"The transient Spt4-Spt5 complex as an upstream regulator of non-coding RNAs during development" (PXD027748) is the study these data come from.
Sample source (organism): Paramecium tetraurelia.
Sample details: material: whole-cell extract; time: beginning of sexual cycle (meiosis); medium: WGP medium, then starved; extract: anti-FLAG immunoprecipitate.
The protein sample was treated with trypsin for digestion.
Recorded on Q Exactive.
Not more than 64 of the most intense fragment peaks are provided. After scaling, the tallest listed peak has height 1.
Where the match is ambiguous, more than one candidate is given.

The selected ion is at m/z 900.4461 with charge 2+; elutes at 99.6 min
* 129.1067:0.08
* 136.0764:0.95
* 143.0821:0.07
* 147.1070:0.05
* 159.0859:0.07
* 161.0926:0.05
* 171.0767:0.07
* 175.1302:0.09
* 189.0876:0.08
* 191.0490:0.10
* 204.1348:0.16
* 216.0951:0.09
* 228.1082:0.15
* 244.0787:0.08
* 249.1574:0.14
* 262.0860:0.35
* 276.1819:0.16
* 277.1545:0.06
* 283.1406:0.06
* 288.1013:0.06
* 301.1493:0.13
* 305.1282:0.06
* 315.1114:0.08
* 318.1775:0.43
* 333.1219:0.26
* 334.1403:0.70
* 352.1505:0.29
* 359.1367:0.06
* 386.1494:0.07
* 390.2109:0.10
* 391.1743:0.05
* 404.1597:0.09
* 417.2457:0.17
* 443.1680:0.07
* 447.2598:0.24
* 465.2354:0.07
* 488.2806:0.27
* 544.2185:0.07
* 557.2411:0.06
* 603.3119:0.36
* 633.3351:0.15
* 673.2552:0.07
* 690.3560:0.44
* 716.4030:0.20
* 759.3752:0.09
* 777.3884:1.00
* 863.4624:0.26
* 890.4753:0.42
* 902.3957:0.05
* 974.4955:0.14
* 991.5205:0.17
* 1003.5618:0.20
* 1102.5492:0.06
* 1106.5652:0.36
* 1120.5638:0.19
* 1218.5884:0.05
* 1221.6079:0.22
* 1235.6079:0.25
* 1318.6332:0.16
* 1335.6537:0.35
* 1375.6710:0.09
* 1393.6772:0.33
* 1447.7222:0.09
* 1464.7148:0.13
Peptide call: STYLNTEQFIDAVNGK (prob. 99%)
Calculated mass: 1798.8737 Da; Mass error: +2.2 ppm; Share of listed intensity explained: 45%; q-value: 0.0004; Protein: Isocitrate dehydrogenase [NADP] (GSPATT00005218001, A0BPK2); Location: 399-414; Organism: Paramecium tetraurelia; Observed mass: 1798.878 Da; Order not fixed by the main ion series: S1-T2, F9-I10, G15-K16
What each peak is:
* 129.1067:0.08 none
* 136.0764:0.95 imm. Y
* 143.0821:0.07 none
* 147.1070:0.05 none
* 159.0859:0.07 none
* 161.0926:0.05 a2
* 171.0767:0.07 b2-18
* 175.1302:0.09 none
* 189.0876:0.08 b2
* 191.0490:0.10 none
* 204.1348:0.16 y2
* 216.0951:0.09 none
* 228.1082:0.15 none
* 244.0787:0.08 none
* 249.1574:0.14 int(YL-28)
* 262.0860:0.35 none
* 276.1819:0.16 none
* 277.1545:0.06 int(YL)
* 283.1406:0.06 none
* 288.1013:0.06 none
* 301.1493:0.13 y3-17
* 305.1282:0.06 none
* 315.1114:0.08 none
* 318.1775:0.43 y3
* 333.1219:0.26 none
* 334.1403:0.70 b3-18
* 352.1505:0.29 b3
* 359.1367:0.06 none
* 386.1494:0.07 none
* 390.2109:0.10 none
* 391.1743:0.05 none
* 404.1597:0.09 none
* 417.2457:0.17 y4
* 443.1680:0.07 none
* 447.2598:0.24 none
* 465.2354:0.07 b4
* 488.2806:0.27 y5
* 544.2185:0.07 none
* 557.2411:0.06 none
* 603.3119:0.36 y6
* 633.3351:0.15 none
* 673.2552:0.07 none
* 690.3560:0.44 none
* 716.4030:0.20 none
* 759.3752:0.09 none
* 777.3884:1.00 none
* 863.4624:0.26 y8
* 890.4753:0.42 none
* 902.3957:0.05 none
* 974.4955:0.14 y9-17
* 991.5205:0.17 y9
* 1003.5618:0.20 none
* 1102.5492:0.06 y10-18
* 1106.5652:0.36 none
* 1120.5638:0.19 y10
* 1218.5884:0.05 none
* 1221.6079:0.22 y11
* 1235.6079:0.25 none
* 1318.6332:0.16 y12-17
* 1335.6537:0.35 y12
* 1375.6710:0.09 none
* 1393.6772:0.33 none
* 1447.7222:0.09 none
* 1464.7148:0.13 none